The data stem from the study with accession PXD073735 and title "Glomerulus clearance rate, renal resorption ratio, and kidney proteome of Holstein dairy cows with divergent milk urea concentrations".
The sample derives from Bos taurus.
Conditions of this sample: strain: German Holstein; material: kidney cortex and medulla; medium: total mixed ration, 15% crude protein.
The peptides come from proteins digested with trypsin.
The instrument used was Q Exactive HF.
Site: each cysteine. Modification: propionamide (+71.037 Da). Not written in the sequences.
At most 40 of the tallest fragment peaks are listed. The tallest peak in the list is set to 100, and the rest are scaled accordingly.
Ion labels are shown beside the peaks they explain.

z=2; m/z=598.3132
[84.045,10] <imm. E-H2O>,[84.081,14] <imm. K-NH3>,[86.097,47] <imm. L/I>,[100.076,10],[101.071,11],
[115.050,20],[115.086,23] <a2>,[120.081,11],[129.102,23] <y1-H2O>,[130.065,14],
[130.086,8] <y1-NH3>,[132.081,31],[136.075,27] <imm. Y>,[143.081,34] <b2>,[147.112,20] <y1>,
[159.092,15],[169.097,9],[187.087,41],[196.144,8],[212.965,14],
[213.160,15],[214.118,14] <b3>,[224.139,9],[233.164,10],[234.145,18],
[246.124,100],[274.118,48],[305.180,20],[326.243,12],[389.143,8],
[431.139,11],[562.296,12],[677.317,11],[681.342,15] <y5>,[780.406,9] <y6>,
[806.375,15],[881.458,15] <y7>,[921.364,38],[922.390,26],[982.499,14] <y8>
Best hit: AAATTVQ[Deamidated]EYLK
Conf.: 95%
PTMs: deamidation on Q7; Formula: C53H86N12O19; Explained intensity: 34%; Bond coverage: 6 of 10; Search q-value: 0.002; Source protein: Villin-1 (VIL1, Q3SZP7); Position in protein: 673-683; Stretches of unproven order: Q7-L10